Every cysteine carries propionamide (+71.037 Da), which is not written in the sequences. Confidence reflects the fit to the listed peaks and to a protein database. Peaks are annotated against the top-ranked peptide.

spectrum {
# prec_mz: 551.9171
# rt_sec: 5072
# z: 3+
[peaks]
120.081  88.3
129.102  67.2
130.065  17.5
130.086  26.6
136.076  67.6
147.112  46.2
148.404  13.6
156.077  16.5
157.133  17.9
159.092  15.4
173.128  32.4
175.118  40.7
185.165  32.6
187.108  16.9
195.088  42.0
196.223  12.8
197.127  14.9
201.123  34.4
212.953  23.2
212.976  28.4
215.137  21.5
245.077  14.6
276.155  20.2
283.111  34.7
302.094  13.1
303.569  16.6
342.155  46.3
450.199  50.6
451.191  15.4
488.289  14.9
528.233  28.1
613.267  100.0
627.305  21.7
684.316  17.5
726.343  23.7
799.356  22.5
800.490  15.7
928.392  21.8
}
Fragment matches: y1 +K 147.112, y2 +E 276.155, y3 +C 450.199, y4 +Y 613.267, y5 +L 726.343, b2 +GH 195.088, b3 +F 342.155, b4 +W 528.233, b5 +V 627.305, b6 +G 684.316, b7 +D 799.356, b8 +E 928.392, y1-H2O 129.102, y1-NH3 130.086, internal DE 245.077, imm(F) 120.081, imm(Y) 136.076, imm(W) 159.092
Sequence: GHFWVGDELYCEK (confidence 0.99)
Modified residues: only the fixed ones
Chemical formula: C76H104N18O22S
Calculated mass: 1652.7293 Da
Share of listed intensity explained: 62%
Bonds covered: 11 of 12
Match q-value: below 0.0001
From protein: PDZ and LIM domain protein 2 (PDLIM2, Q3T0C8)
Location: 320-332
Order not shown by the fragments: G1-H2

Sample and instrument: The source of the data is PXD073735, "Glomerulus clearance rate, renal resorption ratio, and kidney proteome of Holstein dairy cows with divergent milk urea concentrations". Material from Bos taurus was analysed. Conditions of this sample: strain: German Holstein; material: kidney cortex and medulla; medium: total mixed ration, 15% crude protein. The digest was prepared with trypsin. The experiment used Q Exactive HF as its mass spectrometer.